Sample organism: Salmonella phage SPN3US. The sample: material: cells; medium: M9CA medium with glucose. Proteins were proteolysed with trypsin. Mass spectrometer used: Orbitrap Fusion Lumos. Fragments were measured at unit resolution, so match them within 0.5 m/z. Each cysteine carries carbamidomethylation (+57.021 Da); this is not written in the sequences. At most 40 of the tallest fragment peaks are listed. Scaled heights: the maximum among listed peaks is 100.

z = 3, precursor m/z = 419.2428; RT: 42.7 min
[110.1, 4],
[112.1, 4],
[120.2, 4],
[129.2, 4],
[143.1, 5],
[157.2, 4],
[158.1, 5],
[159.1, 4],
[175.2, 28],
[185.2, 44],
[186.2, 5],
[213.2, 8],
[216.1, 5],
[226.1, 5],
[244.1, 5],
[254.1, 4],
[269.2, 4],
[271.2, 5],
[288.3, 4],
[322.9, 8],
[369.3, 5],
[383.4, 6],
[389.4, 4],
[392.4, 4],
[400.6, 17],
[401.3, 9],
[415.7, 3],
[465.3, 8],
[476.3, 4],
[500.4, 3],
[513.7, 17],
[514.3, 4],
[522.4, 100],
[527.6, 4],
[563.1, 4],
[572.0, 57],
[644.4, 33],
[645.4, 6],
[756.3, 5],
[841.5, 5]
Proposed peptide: LVNERPASTLR
Conf.: secure
Modifications: none
Share of listed intensity explained: 76%
Backbone bonds with an ion: 9 of 10
Neutral mass: 1254.707 Da
Residues the ladder does not order: P6-A7
Assignments:
mz,ion
175.2,y1
288.3,y2
389.4,y3
476.3,y4
644.4,y6
322.9,y6 2+
400.6,y7 2+
465.3,y8 2+
522.4,y9 2+
572.0,y10 2+
213.2,b2
157.2,y1-H2O
271.2,y2-NH3
185.2,a2
513.7,y9-H2O 2+ or y9-NH3 2+
645.4,y6 M+1